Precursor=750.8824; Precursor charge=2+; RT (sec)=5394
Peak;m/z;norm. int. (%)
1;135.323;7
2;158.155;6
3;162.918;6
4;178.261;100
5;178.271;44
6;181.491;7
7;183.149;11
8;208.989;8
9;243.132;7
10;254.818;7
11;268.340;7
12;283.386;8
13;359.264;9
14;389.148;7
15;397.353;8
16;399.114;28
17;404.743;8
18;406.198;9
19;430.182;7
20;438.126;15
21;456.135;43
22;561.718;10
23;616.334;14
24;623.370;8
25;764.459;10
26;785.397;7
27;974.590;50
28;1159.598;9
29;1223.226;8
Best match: [Gln->pyro-Glu]-QDDGGAPILEYIVK (confidence 90%)
Chemical formula: C68H105N15O23 | Mass error: -0.4 ppm | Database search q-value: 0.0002 | Protein match: Neural cell adhesion molecule 2 (NCAM2, A0A096NAB5) | Location: 616-629
Ions assigned: 359.264 -> y3; 764.459 -> y6; 974.590 -> y8; 399.114 -> b4; 456.135 -> b5; 438.126 -> b5-H2O; 406.198 -> internal-LEY; 616.334 -> internal-PILEY

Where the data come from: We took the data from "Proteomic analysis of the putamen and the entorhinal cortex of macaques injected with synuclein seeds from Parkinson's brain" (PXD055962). Putamen and entorhinal cortex patches lysed in RIPA; 5 µg protein short SDS-PAGE, in-gel trypsin digestion, peptide extraction; label-free LC-MS/MS on Orbitrap Fusion Lumos. Digestion: trypsin. Fragmentation by HCD; spectra measured on Orbitrap Fusion Lumos.